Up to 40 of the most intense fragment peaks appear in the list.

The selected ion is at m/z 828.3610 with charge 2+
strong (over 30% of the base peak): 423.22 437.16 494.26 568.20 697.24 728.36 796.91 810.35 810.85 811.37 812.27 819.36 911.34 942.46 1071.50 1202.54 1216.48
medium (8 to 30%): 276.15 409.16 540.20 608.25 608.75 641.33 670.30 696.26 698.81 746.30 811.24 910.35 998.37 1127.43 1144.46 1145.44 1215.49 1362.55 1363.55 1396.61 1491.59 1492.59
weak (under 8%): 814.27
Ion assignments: y2 +EK 276.15 | y3 +F 423.22 | y4 +A 494.26 | y5 +F 641.33 | y6 +S 728.36 | y8 +DV 942.46 | y9 +E 1071.50 | y10 +M 1202.54 | y11(2+) +H 670.30 | y12 +G 1396.61 | y12(2+) 698.81 | b4-17 437.16 | b5-17 568.20 | b6-18 696.26 | b6-17 697.24 | b7-17 812.27 | b8-18 910.35 | b8-17 911.34 | b9-17 998.37 | b10-18 1144.46 | b10-17 1145.44 | b11-18 1215.49 | b11-17 1216.48 | b11-18(2+) 608.25 | b11-17(2+) 608.75 | b12-18 1362.55 | b12-17 1363.55 | b13-18 1491.59 | b13-17 1492.59 | b13-18(2+) 746.30 | p-18(2+) 819.36
Candidate: QMGHMEDVSFAFEK [99%]
Precursor error: -2.7 ppm
Intensity explained: 73%
Bonds covered: 10 of 13
Neutral mass: 1654.707 Da
Order not fixed by the main ion series: Q1-M2, D7-V8, E13-K14

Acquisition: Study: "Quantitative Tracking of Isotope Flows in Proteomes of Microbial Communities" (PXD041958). Chemoautotrophic acid mine drainage biofilms grown in laboratory bioreactors with (15NH4)2SO4 as nitrogen source; whole-cell protein extract digested and analysed by LC-MS/MS on an LTQ Orbitrap Velos with Orbitrap MS2. Sample details: organism: acid mine drainage microbial community; material: biofilm; time: time point 0; setting: laboratory bioreactor, 40 °C, aerobic. The proteins were cleaved with trypsin. Mass spectrometer LTQ Orbitrap Velos, fragmentation CID.